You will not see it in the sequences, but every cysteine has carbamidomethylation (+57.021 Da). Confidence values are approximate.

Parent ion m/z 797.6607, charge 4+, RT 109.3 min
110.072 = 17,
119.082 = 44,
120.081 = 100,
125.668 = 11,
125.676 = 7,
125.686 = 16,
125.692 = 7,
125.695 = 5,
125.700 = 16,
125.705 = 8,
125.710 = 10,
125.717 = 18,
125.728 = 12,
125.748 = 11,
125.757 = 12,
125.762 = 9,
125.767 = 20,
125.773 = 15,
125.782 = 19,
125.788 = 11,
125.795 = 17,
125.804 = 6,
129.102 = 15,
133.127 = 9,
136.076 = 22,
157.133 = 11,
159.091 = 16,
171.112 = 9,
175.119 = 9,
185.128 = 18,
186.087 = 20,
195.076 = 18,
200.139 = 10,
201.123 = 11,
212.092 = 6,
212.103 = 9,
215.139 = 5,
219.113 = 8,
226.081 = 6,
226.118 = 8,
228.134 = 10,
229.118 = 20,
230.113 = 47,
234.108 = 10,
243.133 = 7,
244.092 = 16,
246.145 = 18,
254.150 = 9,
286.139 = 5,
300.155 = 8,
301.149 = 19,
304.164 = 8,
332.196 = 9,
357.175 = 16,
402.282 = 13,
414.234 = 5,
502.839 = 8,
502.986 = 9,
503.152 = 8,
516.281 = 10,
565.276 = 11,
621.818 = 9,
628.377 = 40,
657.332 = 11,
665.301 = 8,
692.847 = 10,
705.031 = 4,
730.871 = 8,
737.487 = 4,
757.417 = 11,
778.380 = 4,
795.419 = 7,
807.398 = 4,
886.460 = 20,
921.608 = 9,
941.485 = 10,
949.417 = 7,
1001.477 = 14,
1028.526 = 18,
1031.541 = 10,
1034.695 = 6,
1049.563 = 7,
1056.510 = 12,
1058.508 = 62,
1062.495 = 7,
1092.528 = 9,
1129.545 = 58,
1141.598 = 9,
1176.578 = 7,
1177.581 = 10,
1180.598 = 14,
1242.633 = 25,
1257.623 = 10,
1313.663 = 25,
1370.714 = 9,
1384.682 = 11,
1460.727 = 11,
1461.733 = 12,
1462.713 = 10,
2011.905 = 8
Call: TQALMLHIDSFIENLFALAGDEEPEVRK isolated at M+1, probability 0.90
Formula: C142H224N36O45S | Calculated mass: 3185.6067 Da | Intensity explained: 52% | Bond coverage: 17 of 27 | Species: Homo sapiens | Precursor neutral mass: 3186.614 Da (M+1 peak) | Order not fixed by the main ion series: T1-Q2, M5-H7, I8-F11, E13-N14, P24-E25, V26-K28
Peak assignments:
| m/z | ion |
|---|---|
| 110.072 | immonium H |
| 120.081 | immonium F |
| 129.102 | y1-H2O |
| 157.133 | internal AL-CO |
| 185.128 | internal AL |
| 200.139 | internal NL-CO |
| 201.123 | internal ID-CO |
| 212.103 | b2-H2O |
| 215.139 | internal IE-CO |
| 219.113 | internal FA |
| 226.081 | internal EN-H2O |
| 228.134 | internal NL |
| 229.118 | internal ID |
| 230.113 | b2 |
| 243.133 | internal IE |
| 244.092 | internal EN |
| 301.149 | b3 |
| 332.196 | internal LFA |
| 357.175 | internal IEN |
| 402.282 | y3 |
| 414.234 | b4 |
| 565.276 | y10^2 |
| 621.818 | y11^2 |
| 628.377 | y5 |
| 657.332 | y12^2 |
| 730.871 | y13^2 |
| 757.417 | y6 |
| 778.380 | b7-NH3 |
| 795.419 | b7 |
| 807.398 | b14^2 |
| 886.460 | y7 |
| 1001.477 | y8 |
| 1058.508 | y9 |
| 1129.545 | y10 |
| 1242.633 | y11 |
| 1257.623 | b11 |
| 1313.663 | y12 |
| 1370.714 | b12 |
| 1460.727 | y13 |
| 1461.733 | y13 M+1 |

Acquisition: The sample was prepared from Homo sapiens. The study asks how HSP90 inhibition kills Burkitt lymphoma cells, after a compound screen across 17 Burkitt lymphoma cell lines. Global proteome and phosphotyrosine profiling were done in Burkitt lymphoma lines (Daudi, DG75) treated with an HSP90 inhibitor, and in cells expressing constitutively active TEL-SYK. Conditions of this sample: material: Burkitt lymphoma cells; extract: whole proteome; method: Q Exactive LC-MS/MS. Proteolysis was carried out with trypsin. The peptide ions were fragmented by HCD.